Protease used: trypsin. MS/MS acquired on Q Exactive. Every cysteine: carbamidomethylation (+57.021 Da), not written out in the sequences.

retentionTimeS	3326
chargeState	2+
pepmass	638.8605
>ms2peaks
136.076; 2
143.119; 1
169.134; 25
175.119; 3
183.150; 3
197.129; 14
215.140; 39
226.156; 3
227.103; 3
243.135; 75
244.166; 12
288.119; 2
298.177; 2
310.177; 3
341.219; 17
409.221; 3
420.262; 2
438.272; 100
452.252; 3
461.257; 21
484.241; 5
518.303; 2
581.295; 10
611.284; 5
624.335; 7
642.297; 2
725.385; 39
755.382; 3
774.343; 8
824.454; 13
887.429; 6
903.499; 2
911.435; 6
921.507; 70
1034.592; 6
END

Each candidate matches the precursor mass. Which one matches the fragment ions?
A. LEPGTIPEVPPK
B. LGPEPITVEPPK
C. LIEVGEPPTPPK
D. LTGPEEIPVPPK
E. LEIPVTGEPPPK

Choice E (LEIPVTGEPPPK).

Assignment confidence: 99%
Fragment assignments:
- y2, 244.166
- y3, 341.219
- y4, 438.272
- y6, 624.335
- y7, 725.385
- y8, 824.454
- y9, 921.507
- y9++, 461.257
- y10, 1034.592
- b2, 243.135
- y2-H2O, 226.156
- y4-H2O, 420.262
- y9-H2O, 903.499
- y9-H2O++, 452.252
- a2, 215.140
- internal PV-CO, 169.134
- internal PV, 197.129
- internal EP, 227.103
- internal TGE, 288.119
- internal PVT, 298.177
- internal PVTGE, 484.241
- internal PVTGEP, 581.295